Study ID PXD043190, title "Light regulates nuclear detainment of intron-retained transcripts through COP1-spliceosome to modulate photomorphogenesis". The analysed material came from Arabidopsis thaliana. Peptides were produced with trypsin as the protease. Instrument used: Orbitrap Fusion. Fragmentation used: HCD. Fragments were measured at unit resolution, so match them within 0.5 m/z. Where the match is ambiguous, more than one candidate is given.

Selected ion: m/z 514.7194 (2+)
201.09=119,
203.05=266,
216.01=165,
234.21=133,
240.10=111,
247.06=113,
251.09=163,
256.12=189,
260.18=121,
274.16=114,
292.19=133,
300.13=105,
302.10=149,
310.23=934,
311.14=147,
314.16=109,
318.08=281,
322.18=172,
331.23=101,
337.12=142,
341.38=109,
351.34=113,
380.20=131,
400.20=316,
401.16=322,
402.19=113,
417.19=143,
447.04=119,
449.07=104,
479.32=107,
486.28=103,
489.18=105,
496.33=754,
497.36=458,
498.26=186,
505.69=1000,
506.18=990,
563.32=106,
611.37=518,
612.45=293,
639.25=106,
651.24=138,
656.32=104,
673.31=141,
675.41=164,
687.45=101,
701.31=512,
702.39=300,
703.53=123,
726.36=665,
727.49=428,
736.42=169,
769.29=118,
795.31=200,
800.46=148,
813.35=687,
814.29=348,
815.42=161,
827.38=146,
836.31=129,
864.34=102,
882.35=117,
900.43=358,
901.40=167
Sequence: QSSDDWYK
Confidence: confident
Alternative assignments: none found
Modifications: none; Theoretical neutral mass: 1027.4247 Da; Mass error: -0.4 ppm; Precursor neutral mass: 1027.424 Da; Specificity: one end was not made by the enzyme; Order taken from the database: none
Assigned peaks:
m/z 310.23: y2 +YK
m/z 496.33: y3 +W
m/z 611.37: y4 +D
m/z 726.36: y5 +D
m/z 813.35: y6 +S
m/z 900.43: y7 +S
m/z 216.01: b2 +QS
m/z 882.35: b7
m/z 292.19: y2-H2O
m/z 479.32: y3-NH3
m/z 400.20: b4-H2O
m/z 401.16: b4-NH3
m/z 701.31: b6-H2O
m/z 864.34: b7-H2O
m/z 505.69: prec-H2O++
m/z 402.19: b4-NH3 M+1
m/z 702.39: b6-H2O M+1
m/z 814.29: y6 M+1
m/z 901.40: y7 M+1